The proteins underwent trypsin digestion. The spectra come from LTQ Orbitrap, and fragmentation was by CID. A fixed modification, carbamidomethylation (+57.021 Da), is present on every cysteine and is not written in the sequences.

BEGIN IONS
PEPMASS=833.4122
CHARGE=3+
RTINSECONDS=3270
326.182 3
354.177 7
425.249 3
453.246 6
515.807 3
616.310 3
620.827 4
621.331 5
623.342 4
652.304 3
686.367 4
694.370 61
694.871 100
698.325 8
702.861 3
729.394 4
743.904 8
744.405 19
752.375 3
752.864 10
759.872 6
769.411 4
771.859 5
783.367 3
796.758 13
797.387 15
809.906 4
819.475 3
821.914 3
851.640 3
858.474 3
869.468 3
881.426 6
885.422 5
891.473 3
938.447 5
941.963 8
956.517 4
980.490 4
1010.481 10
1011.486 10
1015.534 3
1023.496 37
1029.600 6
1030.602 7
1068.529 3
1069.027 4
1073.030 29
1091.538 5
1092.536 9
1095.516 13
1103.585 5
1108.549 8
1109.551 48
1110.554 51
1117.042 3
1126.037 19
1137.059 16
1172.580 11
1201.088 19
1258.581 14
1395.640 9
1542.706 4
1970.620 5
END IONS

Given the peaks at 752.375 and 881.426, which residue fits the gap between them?
Measured gap 129.051 versus residue mass 129.043: a match to glutamate (E).

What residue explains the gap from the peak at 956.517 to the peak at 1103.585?
Gap of 147.068 observed, consistent with residue mass 147.068 for phenylalanine (F).

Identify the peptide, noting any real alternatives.
PGAGAVYLNIFHYDVEEFLDTK (near certain, 99%)

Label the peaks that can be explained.
* 1023.496 = y16(2+)
* 1073.030 = y17(2+)
* 1126.037 = b20(2+)
* 1201.088 = y21(2+)
* 1137.059 = y19(2+)
* 1258.581 = y10
* 1095.516 = y9
* 1172.580 = y20(2+)
* 1395.640 = y11
* 1108.549 = y18(2+)
* 941.963 = y15(2+)
* 698.325 = y11(2+)
* 354.177 = b5
* 759.872 = b14(2+)
* 453.246 = b6
* 881.426 = y7
* 771.859 = y12(2+)
* 938.447 = b17(2+)
* 885.422 = y14(2+)
* 621.331 = b12(2+) iso1
* 1103.585 = b11
* 956.517 = b10
* 620.827 = b12(2+)
* 980.490 = y8
* 1542.706 = y12
* 1069.027 = b19(2+) iso1
* 623.342 = y5
* 729.394 = b8
* 616.310 = b7
* 752.375 = y6
* 326.182 = a5
* 425.249 = a6
* 1117.042 = b20-H2O(2+)
* 1068.529 = b19(2+)